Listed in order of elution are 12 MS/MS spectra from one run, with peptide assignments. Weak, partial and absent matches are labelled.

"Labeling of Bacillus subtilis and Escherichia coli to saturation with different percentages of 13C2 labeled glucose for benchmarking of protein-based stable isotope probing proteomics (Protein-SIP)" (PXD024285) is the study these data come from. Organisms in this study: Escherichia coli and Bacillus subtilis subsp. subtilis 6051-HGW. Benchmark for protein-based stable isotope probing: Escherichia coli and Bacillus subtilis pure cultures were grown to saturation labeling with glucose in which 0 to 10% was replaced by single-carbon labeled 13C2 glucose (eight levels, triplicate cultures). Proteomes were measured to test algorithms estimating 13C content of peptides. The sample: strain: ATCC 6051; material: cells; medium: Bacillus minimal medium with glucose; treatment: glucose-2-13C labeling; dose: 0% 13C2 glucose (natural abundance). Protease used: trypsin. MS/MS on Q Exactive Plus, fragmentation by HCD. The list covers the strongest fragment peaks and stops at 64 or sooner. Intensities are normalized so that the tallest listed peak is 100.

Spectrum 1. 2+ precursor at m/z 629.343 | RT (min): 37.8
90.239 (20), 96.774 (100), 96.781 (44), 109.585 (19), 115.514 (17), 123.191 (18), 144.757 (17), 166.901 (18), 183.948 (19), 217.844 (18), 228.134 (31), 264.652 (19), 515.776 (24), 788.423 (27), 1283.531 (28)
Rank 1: LNLENTKNPSK (confidence 0.60)
Assigned peaks: 788.423 y7 | 515.776 y9^2+ | 228.134 b2

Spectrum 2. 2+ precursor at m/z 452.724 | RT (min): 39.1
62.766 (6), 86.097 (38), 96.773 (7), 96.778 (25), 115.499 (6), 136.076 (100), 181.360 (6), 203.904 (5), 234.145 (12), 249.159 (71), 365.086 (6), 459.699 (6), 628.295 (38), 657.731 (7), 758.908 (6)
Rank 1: YIGSSYSK (confidence 0.90)
Monoisotopic mass: 903.4338 Da; Intensity explained: 77%
Assigned peaks: 234.145 y2 | 628.295 y6 | 249.159 a2 | 86.097 imm L/I | 136.076 imm Y

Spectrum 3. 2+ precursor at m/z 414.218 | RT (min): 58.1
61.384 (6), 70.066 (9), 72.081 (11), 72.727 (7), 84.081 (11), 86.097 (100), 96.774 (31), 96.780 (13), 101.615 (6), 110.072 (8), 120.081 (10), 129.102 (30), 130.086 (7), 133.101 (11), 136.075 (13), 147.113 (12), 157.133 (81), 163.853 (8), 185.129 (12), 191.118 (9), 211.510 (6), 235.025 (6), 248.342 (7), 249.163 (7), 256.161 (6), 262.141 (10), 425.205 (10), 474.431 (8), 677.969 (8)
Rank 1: ALAFYDK (confidence 0.98)
Monoisotopic mass: 826.4225 Da; Intensity explained: 64%
Assigned peaks: 147.113 y1 | 262.141 y2 | 425.205 y3 | 185.129 b2 | 129.102 y1-H2O | 130.086 y1-NH3 | 157.133 a2 | 84.081 imm K-NH3 | 86.097 imm L/I | 120.081 imm F | 136.075 imm Y

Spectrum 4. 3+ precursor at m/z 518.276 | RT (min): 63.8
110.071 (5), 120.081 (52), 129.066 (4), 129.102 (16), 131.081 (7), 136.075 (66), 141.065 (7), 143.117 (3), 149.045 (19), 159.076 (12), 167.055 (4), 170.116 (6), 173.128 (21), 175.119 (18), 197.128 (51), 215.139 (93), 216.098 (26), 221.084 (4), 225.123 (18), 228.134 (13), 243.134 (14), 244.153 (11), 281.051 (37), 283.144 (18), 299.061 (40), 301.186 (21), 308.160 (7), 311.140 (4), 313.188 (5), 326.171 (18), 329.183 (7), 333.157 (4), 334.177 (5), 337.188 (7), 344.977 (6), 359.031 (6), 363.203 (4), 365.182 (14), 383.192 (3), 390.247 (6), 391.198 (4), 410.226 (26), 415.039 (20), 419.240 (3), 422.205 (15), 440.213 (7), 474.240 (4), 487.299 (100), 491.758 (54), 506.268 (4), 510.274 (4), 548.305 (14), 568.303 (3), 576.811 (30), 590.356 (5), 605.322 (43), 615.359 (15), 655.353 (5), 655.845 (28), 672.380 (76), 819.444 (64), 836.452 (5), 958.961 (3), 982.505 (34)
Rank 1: ELTGGLYFGQPSKR (confidence 0.99)
Monoisotopic mass: 1551.8045 Da; Intensity explained: 73%
Assigned peaks: 175.119 y1 | 390.247 y3 | 487.299 y4 | 244.153 y4^2+ | 615.359 y5 | 672.380 y6 | 819.444 y7 | 410.226 y7^2+ | 982.505 y8 | 491.758 y8^2+ | 548.305 y9^2+ | 576.811 y10^2+ | 605.322 y11^2+ | 655.845 y12^2+ | 243.134 b2 | 655.353 y6-NH3 | 568.303 y10-NH3^2+ | 225.123 b2-H2O | 326.171 b3-H2O | 383.192 b4-H2O | 440.213 b5-H2O | 215.139 a2 | 131.081 internal TG-CO | 141.065 internal TG-H2O | 159.076 internal TG | 216.098 internal TGG | 228.134 internal GGL | 283.144 internal YF-CO | 311.140 internal YF | 313.188 internal PSK | 329.183 internal LTGG | 333.157 internal FGQ | 334.177 internal GLY | 391.198 internal GGLY | 120.081 imm F | 136.075 imm Y

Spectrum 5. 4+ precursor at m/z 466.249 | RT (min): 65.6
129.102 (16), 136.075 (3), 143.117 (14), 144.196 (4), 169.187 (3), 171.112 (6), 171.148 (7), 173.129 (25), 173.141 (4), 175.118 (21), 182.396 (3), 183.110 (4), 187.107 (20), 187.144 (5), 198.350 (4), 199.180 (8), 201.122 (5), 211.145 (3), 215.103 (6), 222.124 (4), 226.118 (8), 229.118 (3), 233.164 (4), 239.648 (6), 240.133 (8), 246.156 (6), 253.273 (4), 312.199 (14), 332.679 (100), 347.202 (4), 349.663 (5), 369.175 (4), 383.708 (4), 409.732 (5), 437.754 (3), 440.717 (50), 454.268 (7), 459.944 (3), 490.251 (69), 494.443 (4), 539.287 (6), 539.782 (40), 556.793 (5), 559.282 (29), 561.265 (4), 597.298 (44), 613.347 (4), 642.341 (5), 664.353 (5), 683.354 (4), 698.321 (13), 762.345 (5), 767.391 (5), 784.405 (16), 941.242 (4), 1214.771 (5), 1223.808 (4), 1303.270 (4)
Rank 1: QKEIGLDVVTDGEFRR (confidence 0.90)
Monoisotopic mass: 1860.9694 Da; Intensity explained: 69%
Assigned peaks: 175.118 y1 | 239.648 y3^2+ | 664.353 y5 | 332.679 y5^2+ | 222.124 y5^3+ | 440.717 y7^2+ | 490.251 y8^2+ | 539.782 y9^2+ | 597.298 y10^2+ | 784.405 b7 | 762.345 y6-NH3 | 240.133 b2-NH3 | 369.175 b3-NH3 | 539.287 b5-NH3 | 767.391 b7-NH3 | 383.708 b7-H2O^2+ | 143.117 internal IG-CO | 171.112 internal IG | 173.129 internal VT-CO | 187.107 internal DV-CO | 201.122 internal VT | 215.103 internal DV | 229.118 internal LD

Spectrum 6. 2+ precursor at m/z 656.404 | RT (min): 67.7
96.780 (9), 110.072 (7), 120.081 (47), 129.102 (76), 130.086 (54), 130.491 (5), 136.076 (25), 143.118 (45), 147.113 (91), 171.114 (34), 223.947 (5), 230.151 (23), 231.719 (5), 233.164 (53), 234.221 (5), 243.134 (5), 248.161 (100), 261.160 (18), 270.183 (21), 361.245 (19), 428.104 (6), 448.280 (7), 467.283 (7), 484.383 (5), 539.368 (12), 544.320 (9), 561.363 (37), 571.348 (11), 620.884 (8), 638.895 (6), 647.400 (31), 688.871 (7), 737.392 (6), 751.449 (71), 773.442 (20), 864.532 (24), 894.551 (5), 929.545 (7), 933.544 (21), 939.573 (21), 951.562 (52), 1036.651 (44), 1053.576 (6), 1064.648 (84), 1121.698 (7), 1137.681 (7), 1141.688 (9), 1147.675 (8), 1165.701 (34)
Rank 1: AVVLRPDLSLTK (confidence 0.99)
Monoisotopic mass: 1310.7922 Da; Intensity explained: 78%
Assigned peaks: 147.113 y1 | 248.161 y2 | 361.245 y3 | 448.280 y4 | 561.363 y5 | 773.442 y7 | 929.545 y8 | 1141.688 y10 | 571.348 y10^2+ | 620.884 y11^2+ | 171.114 b2 | 270.183 b3 | 539.368 b5 | 751.449 b7 | 864.532 b8 | 951.562 b9 | 1064.648 b10 | 1165.701 b11 | 129.102 y1-H2O | 130.086 y1-NH3 | 230.151 y2-H2O | 933.544 b9-H2O | 467.283 b9-H2O^2+ | 1147.675 b11-H2O | 143.118 a2 | 1036.651 a10 | 647.400 prec-H2O^2+

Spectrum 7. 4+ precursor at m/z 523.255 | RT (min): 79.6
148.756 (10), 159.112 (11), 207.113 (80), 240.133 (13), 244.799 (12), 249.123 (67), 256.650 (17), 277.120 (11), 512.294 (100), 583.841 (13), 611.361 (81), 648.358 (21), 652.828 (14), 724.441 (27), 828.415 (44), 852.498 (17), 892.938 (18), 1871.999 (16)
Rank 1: ASFEC[+57.0215]AEEKADQLVSHLR (confidence 0.90)
Monoisotopic mass: 2088.9899 Da; Intensity explained: 73%
Assigned peaks: 512.294 y4 | 256.650 y4^2+ | 611.361 y5 | 724.441 y6 | 852.498 y7 | 583.841 y10^2+ | 648.358 y11^2+ | 828.415 y14^2+ | 892.938 y15^2+ | 249.123 internal FE-CO | 277.120 internal FE

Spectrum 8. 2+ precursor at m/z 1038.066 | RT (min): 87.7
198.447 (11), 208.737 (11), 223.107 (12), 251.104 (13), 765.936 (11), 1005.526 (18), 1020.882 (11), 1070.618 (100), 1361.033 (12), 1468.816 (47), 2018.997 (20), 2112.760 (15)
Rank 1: SYIDKGELVPDEVTIGIVK (confidence 0.60)
Assigned peaks: 1070.618 y10 | 1468.816 y14 | 251.104 b2 | 1005.526 b9 | 223.107 a2

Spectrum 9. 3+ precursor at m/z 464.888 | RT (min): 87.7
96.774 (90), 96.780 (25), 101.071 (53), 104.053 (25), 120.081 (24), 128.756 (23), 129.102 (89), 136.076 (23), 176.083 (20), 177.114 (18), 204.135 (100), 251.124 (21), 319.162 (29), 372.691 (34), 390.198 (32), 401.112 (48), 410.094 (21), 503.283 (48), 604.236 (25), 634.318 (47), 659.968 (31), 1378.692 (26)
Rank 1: EC[+57.0215]EVLQMLADGK (confidence 0.90)
Monoisotopic mass: 1391.6425 Da; Intensity explained: 59%
Assigned peaks: 204.135 y2 | 319.162 y3 | 390.198 y4 | 503.283 y5 | 634.318 y6 | 129.102 y1-H2O | 372.691 y7-H2O^2+ | 401.112 b3-H2O | 101.071 imm Q | 104.053 imm M

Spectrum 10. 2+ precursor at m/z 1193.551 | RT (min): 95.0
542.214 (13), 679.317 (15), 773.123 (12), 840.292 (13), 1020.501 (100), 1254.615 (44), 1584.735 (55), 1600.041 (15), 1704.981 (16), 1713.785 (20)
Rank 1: SGEQTGIEGC[+57.0215]LSFPNVYGDVTR (confidence 0.60)
Assigned peaks: 1020.501 y9 | 1254.615 y11 | 1584.735 y14 | 1713.785 y15 | 542.214 b6-H2O

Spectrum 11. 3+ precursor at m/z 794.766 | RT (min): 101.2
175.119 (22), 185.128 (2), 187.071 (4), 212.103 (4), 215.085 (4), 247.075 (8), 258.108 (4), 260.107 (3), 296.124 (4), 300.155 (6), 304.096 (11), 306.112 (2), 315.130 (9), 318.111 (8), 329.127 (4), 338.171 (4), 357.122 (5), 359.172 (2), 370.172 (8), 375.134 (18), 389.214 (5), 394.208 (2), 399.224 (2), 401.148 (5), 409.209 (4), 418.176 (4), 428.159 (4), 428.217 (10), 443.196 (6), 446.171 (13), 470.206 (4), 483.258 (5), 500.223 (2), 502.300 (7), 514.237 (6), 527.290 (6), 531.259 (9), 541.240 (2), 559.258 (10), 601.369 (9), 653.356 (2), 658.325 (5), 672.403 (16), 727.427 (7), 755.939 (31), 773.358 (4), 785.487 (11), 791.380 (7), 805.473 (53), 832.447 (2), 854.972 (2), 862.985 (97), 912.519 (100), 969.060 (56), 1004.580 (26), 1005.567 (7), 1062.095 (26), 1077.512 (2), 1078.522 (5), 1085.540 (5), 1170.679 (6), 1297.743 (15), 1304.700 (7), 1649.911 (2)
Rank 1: AGMDALVDVGRPSSIQLAVLVDR (confidence 0.99)
Monoisotopic mass: 2381.2737 Da; Intensity explained: 81%
Assigned peaks: 175.119 y1 | 389.214 y3 | 502.300 y4 | 601.369 y5 | 672.403 y6 | 785.487 y7 | 1297.743 y12 | 727.427 y13^2+ | 755.939 y14^2+ | 805.473 y15^2+ | 862.985 y16^2+ | 912.519 y17^2+ | 969.060 y18^2+ | 1004.580 y19^2+ | 1062.095 y20^2+ | 260.107 b3 | 375.134 b4 | 446.171 b5 | 559.258 b6 | 658.325 b7 | 773.358 b8 | 1085.540 b11 | 357.122 b4-H2O | 428.159 b5-H2O | 541.240 b6-H2O | 418.176 a5 | 531.259 a6 | 185.128 internal AL | 187.071 internal DA | 247.075 internal MD | 300.155 internal DAL | 304.096 internal GMD | 318.111 internal MDA | 399.224 internal DALV

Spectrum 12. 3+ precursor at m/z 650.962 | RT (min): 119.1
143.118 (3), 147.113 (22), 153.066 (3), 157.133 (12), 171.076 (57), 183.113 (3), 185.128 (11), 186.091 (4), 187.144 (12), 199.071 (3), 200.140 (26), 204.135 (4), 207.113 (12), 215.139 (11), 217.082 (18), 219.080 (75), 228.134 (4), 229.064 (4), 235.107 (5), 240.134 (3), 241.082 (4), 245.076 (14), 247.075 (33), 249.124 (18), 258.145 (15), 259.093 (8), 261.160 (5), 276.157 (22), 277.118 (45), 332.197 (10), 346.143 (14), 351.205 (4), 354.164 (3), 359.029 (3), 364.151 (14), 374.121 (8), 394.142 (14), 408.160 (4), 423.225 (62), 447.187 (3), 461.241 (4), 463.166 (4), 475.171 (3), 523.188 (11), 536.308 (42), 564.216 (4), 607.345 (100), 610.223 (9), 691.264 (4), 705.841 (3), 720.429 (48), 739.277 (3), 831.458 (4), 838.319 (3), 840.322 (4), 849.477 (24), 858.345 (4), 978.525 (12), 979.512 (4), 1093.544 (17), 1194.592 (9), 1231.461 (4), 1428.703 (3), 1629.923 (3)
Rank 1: DMFESFTDEEIAIFEK (confidence 0.99)
Monoisotopic mass: 1949.8605 Da; Intensity explained: 82%
Assigned peaks: 147.113 y1 | 276.157 y2 | 423.225 y3 | 536.308 y4 | 607.345 y5 | 720.429 y6 | 849.477 y7 | 978.525 y8 | 1093.544 y9 | 1194.592 y10 | 1428.703 y12 | 247.075 b2 | 394.142 b3 | 523.188 b4 | 610.223 b5 | 858.345 b7 | 1231.461 b10 | 258.145 y2-H2O | 831.458 y7-H2O | 705.841 y12-H2O^2+ | 229.064 b2-H2O | 739.277 b6-H2O | 840.322 b7-H2O | 219.080 a2 | 157.133 internal IA-CO | 185.128 internal IA | 199.071 internal ES-H2O | 207.113 internal SF-CO | 217.082 internal ES | 235.107 internal SF | 241.082 internal EE-H2O | 245.076 internal DE | 249.124 internal FT | 259.093 internal EE | 261.160 internal IF | 277.118 internal FE | 332.197 internal AIF | 346.143 internal FES-H2O | 364.151 internal FES | 374.121 internal DEE | 408.160 internal MFE | 461.241 internal AIFE | 475.171 internal TDEE